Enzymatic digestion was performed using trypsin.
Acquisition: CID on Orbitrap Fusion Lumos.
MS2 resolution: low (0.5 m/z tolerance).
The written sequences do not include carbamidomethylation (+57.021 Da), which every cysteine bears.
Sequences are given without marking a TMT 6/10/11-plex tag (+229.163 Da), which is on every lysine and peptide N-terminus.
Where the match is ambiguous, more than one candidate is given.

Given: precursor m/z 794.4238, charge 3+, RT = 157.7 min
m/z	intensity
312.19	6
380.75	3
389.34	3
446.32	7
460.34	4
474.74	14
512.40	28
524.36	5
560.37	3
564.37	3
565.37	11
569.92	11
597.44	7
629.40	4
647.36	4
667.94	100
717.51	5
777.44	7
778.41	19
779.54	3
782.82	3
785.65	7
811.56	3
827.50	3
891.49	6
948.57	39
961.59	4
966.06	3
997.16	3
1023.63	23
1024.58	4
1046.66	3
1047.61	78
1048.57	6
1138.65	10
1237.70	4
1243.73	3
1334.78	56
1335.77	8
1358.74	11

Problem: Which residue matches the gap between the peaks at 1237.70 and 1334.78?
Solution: They sit 97.08 apart, and that matches proline (P) (residue mass 97.05).

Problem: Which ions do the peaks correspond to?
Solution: 389.34 y3 +TLR, 460.34 y4 +A, 597.44 y5 +H, 811.56 y7 +TL, 1023.63 y9 +PD, 512.40 y9++, 1138.65 y10 +D, 569.92 y10++, 1237.70 y11 +V, 1334.78 y12 +P, 667.94 y12++, 717.51 y13++ +V, 560.37 b3 +ACV, 647.36 b4 +S, 778.41 b5 +M, 891.49 b6 +L, 948.57 b7 +G, 474.74 b7++, 1243.73 b10 +VPV, 1358.74 b11 +D, 997.16 b17++, 629.40 b4-H2O, 827.50 b14-H2O++, 1047.61 b8 or b18++, 779.54 b5 isotope, 1024.58 y9 isotope, 1335.77 y12 isotope

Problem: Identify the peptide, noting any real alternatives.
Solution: ACVSMLGVPVDPDTLHATLR
Est. probability: 0.99

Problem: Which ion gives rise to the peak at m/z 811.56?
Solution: The peak at m/z 811.56 is y7: the last 7 residues (TLHATLR), charge 1+.

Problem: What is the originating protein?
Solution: E3 ubiquitin-protein ligase HUWE1 (HUWE1, Q7Z6Z7), residues 1761 to 1780.

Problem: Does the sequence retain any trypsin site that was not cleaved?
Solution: Missed cleavages: none.

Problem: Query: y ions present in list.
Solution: y3, y4, y5, y7, y9, y10, y11, y12 and y13.